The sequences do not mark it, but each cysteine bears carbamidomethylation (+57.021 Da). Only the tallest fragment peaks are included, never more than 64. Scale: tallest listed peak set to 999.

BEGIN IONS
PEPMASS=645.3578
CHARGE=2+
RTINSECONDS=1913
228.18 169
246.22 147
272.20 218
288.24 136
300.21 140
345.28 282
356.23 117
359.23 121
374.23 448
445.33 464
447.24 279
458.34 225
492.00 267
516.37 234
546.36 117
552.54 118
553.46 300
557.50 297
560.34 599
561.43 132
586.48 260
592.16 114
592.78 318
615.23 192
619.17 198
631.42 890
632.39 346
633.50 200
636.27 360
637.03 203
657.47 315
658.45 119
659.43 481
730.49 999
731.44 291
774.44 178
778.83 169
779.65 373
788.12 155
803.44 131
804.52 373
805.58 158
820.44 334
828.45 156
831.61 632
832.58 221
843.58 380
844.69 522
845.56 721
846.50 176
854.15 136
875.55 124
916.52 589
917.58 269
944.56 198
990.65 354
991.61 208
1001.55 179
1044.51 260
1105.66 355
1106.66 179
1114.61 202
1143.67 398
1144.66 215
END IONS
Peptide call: AIDFLVDAAQVK (secure, 99%)
Molecular formula: C59H96N14O18; Calculated monoisotopic mass: 1288.7027 Da; Mass error: -1.3 ppm; Backbone bonds with an ion: 10 of 11; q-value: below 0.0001; Source protein: Trigger factor (tig, A0ABT5UNS9); Location: 417-428; Organism: Eubacterium limosum; Neutral mass: 1288.701 Da; Order not fixed by the main ion series: A1-I2
Peak annotations: 228.18 (y(2)-18) | 246.22 (y(2)) | 272.20 (a(3)) | 300.21 (b(3)) | 356.23 (y(3)-18) | 374.23 (y(3)) | 445.33 (y(4)) | 447.24 (b(4)) | 516.37 (y(5)) | 553.46 (y(10)(2+)) | 560.34 (b(5)) | 561.43 (b(5) isotope) | 631.42 (y(6)) | 632.39 (y(6) isotope) | 636.27 (precursor-18(2+)) | 659.43 (b(6)) | 730.49 (y(7)) | 731.44 (y(7) isotope) | 774.44 (b(7)) | 843.58 (y(8)) | 845.56 (b(8)) | 846.50 (b(8) isotope) | 916.52 (b(9)) | 917.58 (b(9) isotope) | 990.65 (y(9)) | 991.61 (y(9) isotope) | 1044.51 (b(10)) | 1105.66 (y(10)) | 1106.66 (y(10) isotope) | 1143.67 (b(11)) | 1144.66 (b(11) isotope)

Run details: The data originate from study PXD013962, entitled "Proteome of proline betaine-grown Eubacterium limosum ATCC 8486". The sample originates from Eubacterium limosum. The sample: strain: ATCC 8486; material: cells; medium: defined medium with 50 mM proline betaine; treatment: growth substrate proline betaine. The peptides come from proteins digested with trypsin. Data acquired on Orbitrap Fusion. Fragment masses are of low resolution, good to about 0.5 m/z.